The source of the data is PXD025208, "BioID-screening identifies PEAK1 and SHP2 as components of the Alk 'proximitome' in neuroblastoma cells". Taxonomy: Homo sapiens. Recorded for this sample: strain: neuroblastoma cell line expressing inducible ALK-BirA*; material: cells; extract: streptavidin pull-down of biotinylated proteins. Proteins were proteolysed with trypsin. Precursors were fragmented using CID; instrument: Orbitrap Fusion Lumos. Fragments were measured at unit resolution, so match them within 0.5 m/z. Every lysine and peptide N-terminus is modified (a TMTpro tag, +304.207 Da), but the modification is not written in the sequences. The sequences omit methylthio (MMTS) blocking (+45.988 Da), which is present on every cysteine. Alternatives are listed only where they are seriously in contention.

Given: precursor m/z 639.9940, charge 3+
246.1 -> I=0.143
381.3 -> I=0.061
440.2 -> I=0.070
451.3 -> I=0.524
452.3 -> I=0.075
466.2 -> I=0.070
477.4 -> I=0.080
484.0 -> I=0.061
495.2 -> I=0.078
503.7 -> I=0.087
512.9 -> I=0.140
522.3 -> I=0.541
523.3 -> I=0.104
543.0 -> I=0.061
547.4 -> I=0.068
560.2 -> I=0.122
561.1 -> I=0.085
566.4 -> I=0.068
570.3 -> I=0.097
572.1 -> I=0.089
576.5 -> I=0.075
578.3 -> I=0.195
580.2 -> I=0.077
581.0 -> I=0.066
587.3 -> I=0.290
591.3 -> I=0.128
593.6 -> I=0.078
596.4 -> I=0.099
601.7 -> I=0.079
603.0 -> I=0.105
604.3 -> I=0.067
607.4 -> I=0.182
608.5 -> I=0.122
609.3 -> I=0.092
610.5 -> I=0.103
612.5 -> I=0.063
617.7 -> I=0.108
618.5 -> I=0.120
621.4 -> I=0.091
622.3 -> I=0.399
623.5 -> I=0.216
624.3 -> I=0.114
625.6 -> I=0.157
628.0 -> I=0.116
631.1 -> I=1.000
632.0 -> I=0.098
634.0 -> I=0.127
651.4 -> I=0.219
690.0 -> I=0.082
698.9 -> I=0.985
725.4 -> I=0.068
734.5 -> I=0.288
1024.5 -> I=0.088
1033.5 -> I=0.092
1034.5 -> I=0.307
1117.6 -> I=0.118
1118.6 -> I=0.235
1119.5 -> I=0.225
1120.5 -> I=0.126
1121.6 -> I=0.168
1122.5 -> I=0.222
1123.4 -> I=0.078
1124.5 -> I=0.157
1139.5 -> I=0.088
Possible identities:
#1 SGSDSSQADQEAK [99%]
Calculated mass: 1916.9573 Da
Bond coverage: 7 of 12
Taxon: Homo sapiens
Stretches of unproven order: S1-S5, Q10-E11
Assigned peaks: 451.3 [y1]; 452.3 [y1 isotope]; 477.4 [b7++]; 512.9 [b8++]; 522.3 [y2]; 523.3 [y2 isotope]; 547.4 [y7++]; 570.3 [b9++]; 591.3 [y8++]; 651.4 [y3 or b4]; 690.0 [b11-H2O++]; 698.9 [b11++]; 725.4 [b12-H2O++]; 734.5 [b12++]; 1024.5 [b8]; 1139.5 [b9]